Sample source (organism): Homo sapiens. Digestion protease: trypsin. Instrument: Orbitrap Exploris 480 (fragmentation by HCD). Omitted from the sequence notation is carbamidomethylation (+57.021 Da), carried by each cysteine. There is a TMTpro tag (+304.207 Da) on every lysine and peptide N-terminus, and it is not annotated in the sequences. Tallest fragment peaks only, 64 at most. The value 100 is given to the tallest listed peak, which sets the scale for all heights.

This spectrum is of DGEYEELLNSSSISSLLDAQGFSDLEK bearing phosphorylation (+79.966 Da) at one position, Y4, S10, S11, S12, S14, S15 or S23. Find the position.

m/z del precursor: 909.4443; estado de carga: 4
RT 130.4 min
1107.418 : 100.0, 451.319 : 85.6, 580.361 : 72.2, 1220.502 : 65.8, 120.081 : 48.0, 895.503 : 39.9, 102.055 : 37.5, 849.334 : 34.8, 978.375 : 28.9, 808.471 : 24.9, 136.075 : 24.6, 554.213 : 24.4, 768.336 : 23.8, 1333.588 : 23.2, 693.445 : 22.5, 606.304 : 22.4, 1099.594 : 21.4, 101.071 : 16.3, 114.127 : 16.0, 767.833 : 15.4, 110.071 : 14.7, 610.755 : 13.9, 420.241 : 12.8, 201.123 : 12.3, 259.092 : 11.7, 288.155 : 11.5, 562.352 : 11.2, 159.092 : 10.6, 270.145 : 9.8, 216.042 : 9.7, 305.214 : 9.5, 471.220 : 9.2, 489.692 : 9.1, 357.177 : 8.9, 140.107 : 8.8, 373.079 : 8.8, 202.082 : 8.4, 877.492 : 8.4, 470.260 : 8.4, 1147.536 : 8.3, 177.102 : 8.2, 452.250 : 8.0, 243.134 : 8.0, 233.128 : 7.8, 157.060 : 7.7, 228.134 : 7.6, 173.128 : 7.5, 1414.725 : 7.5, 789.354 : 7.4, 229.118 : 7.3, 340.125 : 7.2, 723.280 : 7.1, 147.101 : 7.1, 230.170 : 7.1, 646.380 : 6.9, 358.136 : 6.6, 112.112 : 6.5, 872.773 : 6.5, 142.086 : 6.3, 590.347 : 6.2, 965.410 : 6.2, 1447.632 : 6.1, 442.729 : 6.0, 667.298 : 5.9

For b4 at 849.334, b6 at 1107.418 and b7 at 1220.502, Y4 gives a match and placement on S10 gives none. Judged by b4 at 849.334, b6 at 1107.418 and b7 at 1220.502, the fit is to Y4 and not to S11. b4 at 849.334, b6 at 1107.418 and b7 at 1220.502 will fit Y4 but will not fit S12. It sits on Y4: DGEY[Phospho]EELLNSSSISSLLDAQGFSDLEK.

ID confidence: near certain, 99%
Matched peaks: 451.319: y1 +K | 580.361: y2 +E | 693.445: y3 +L | 808.471: y4 +D | 895.503: y5 +S | 1099.594: y7 +GF | 420.241: b1 +D | 606.304: b3 +GE | 849.334: b4 +Y[Phospho] | 978.375: b5 +E | 1107.418: b6 +E | 1220.502: b7 +L | 1333.588: b8 +L | 1447.632: b9 +N | 562.352: y2-H2O | 877.492: y5-H2O | 173.128: internal SI-CO | 201.123: internal SI | 202.082: internal NS | 228.134: internal LN | 229.118: internal LD | 243.134: internal EL | 259.092: internal EE | 270.145: internal SSI-H2O | 288.155: internal SSI | 373.079: internal EY[Phospho] | 470.260: internal ELLN | 101.071: Imm-Q | 102.055: Imm-E | 120.081: Imm-F | 136.075: Imm-Y | 216.042: Imm-Y(ph) | 305.214: intact tag